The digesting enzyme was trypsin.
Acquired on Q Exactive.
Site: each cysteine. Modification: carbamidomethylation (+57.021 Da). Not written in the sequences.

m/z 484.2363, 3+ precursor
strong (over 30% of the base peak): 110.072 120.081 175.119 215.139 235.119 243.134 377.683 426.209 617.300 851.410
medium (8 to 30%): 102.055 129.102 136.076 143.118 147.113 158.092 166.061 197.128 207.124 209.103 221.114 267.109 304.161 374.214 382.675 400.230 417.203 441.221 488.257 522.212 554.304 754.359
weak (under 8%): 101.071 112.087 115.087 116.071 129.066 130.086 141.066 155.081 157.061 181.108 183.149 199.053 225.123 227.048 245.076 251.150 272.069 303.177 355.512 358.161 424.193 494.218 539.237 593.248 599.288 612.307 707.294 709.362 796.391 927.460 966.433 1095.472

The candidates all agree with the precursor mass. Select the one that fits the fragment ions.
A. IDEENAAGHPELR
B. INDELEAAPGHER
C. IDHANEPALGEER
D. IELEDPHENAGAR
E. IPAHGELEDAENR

Answer: D

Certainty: high
Fragment assignments: 101.07: int. AG-CO, 102.06: Imm-E, 110.07: Imm-H, 112.09: Imm-R-NH3, 129.07: int. AG, 158.09: y1-NH3, 175.12: y1, 207.12: int. PH-CO, 215.14: a2, 225.12: b2-H2O, 235.12: int. PH, 243.13: b2, 245.08: int. ED, 267.11: int. HE, 303.18: y3, 358.16: int. LED, 374.21: y4, 377.68: y7 2+, 417.20: y8-H2O 2+, 426.21: y8 2+, 488.26: y5, 599.29: y6-H2O, 617.30: y6, 754.36: y7, 851.41: y8, 966.43: y9, 1095.47: y10